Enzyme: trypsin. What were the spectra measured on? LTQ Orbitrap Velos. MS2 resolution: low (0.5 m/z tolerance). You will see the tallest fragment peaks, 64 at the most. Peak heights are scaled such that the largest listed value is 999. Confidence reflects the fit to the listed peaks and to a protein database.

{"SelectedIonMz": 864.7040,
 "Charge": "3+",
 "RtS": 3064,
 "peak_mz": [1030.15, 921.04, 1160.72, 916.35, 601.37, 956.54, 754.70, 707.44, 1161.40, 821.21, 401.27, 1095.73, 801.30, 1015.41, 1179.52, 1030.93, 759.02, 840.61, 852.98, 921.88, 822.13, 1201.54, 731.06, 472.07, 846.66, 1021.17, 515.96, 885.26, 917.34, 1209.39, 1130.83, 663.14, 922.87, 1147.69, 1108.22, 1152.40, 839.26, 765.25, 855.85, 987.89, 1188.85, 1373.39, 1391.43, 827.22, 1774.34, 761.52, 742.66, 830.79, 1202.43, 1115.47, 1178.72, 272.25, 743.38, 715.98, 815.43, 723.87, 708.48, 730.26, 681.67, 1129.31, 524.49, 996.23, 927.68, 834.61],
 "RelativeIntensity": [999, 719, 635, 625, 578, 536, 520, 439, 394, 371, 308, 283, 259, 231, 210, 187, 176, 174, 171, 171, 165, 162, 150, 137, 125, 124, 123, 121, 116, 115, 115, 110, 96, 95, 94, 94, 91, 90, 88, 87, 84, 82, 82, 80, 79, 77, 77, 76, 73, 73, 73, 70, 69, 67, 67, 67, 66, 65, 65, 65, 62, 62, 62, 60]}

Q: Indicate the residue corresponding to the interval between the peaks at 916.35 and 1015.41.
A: The difference is 99.06, which corresponds to valine (V), residue mass 99.07.

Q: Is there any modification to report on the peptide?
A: Yes. Reportable: carbamidomethylation on C20.

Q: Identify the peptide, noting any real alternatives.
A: ESDAMFAAERAPDWVDAEEC[Carbamidomethyl]HR
Reliability: 99%

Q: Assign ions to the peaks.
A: 401.27 y6++, 472.07 y3 or y11+++, 601.37 y4 or y9++, 663.14 b6-H2O, 707.44 y11++, 730.26 y5, 742.66 y12++, 754.70 y19+++, 801.30 y6, 821.21 y13++, 839.26 b15++, 885.26 y14++, 916.35 y7, 917.34 y7 13C, 921.04 y15++, 956.54 y16++, 987.89 b18-NH3++ or b18-H2O++, 996.23 b18++, 1015.41 y8, 1021.17 y17-H2O++, 1030.15 y17++, 1095.73 y18++, 1130.83 y19++, 1179.52 b11, 1188.85 y20++, 1201.54 y9, 1202.43 y9 13C, 1209.39 b21++

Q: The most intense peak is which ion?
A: The peak at m/z 1030.15 is y17++: the last 17 residues (FAAERAPDWVDAEECHR), charge 2+.

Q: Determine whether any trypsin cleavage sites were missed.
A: Yes, 1: after R10.

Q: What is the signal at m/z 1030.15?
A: The ion at m/z 1030.15 is y17++, corresponding to the last 17 residues (FAAERAPDWVDAEECHR), charge 2+.

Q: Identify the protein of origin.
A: Hepatocyte growth factor-regulated tyrosine kinase substrate (HGS, O14964), residues 147 to 168.